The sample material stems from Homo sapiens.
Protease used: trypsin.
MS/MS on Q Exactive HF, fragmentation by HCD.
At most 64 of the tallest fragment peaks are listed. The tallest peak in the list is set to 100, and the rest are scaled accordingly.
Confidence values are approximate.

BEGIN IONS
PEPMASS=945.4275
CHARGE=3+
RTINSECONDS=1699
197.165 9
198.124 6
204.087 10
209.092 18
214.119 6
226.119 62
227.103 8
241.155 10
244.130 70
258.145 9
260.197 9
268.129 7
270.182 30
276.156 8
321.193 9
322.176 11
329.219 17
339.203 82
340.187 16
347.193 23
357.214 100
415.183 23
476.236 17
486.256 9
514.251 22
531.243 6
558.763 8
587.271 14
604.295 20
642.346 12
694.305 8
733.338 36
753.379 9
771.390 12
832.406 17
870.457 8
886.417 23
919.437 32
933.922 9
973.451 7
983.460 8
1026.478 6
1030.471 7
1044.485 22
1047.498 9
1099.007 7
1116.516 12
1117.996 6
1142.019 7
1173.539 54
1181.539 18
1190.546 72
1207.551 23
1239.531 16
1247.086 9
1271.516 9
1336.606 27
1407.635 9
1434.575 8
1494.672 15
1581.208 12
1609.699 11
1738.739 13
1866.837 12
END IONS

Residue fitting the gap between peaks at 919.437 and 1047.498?
With a residue mass of 128.059, glutamine (Q) matches the gap of 128.061.

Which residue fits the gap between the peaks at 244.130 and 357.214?
The spacing comes out at 113.084. That corresponds to leucine or isoleucine (L/I), residue mass 113.084.

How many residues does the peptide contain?
Peptide length = 25 residues.

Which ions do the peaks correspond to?
226.119: b2-H2O, 227.103: b2-NH3, 244.130: b2, 258.145: y2-H2O, 276.156: y2, 329.219: a3, 339.203: b3-H2O, 340.187: b3-NH3, 347.193: y3, 357.214: b3, 415.183: internal PSTE, 476.236: y4, 486.256: internal EVKE, 514.251: internal PSTEV, 558.763: y10-H3PO4^2+, 587.271: y5-NH3, 604.295: y5, 642.346: b6, 733.338: y6, 753.379: b7-H2O, 771.390: b7, 832.406: y7, 870.457: b8, 919.437: y8, 933.922: y17-H3PO4^2+, 983.460: y18-H3PO4^2+, 1030.471: y9-NH3, 1047.498: y9, 1116.516: y10-H3PO4, 1142.019: y21-H3PO4^2+, 1173.539: y11-H3PO4, 1190.546: y22-H3PO4^2+, 1239.531: y22^2+, 1247.086: y23-H3PO4^2+, 1271.516: y11, 1336.606: y12-H3PO4, 1407.635: y13-H3PO4, 1434.575: y12, 1494.672: y14-H3PO4, 1609.699: y15-H3PO4, 1738.739: y16-H3PO4, 1866.837: y17-H3PO4

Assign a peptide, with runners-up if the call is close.
DKLPSTEVKEDSAYGS[Phospho]QSVEQEAEK
Confidence: high, 99%
Other possibilities: nothing close

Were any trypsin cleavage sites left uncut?
2 missed, following K2 and K9.